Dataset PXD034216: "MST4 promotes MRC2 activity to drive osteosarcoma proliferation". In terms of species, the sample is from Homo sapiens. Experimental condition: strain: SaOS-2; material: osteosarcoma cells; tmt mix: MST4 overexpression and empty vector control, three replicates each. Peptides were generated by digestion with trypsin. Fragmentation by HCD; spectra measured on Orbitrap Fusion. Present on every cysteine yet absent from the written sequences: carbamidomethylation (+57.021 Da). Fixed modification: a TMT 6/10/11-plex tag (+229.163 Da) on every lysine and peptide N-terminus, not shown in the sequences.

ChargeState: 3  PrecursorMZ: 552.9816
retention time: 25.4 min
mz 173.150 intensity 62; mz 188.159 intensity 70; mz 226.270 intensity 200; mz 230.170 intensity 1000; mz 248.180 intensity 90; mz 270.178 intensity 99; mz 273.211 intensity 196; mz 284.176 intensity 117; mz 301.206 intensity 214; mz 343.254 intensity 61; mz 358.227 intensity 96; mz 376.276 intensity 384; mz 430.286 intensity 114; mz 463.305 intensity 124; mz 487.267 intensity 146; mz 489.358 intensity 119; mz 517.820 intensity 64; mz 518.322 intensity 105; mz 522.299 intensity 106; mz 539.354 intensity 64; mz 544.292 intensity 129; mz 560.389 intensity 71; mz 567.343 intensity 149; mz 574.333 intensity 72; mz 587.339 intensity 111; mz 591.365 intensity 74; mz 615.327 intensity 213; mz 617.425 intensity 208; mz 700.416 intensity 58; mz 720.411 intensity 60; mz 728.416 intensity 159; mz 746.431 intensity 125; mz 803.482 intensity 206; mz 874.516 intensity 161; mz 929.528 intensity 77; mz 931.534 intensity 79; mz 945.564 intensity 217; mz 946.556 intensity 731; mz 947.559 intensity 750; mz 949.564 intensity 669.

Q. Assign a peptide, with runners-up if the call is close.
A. ISHLQEEQSK (99%)

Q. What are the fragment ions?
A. y1+ = 376.28, y2+ = 463.31, y3+ = 591.37, y4+ = 720.41, b1+ = 343.25, b2+ = 430.29, b3+ = 567.34, b3++ = 284.18, a3+ = 539.35, intact tag = 230.17

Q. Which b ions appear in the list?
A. b1, b2 and b3.

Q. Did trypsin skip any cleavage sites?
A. Zero missed sites.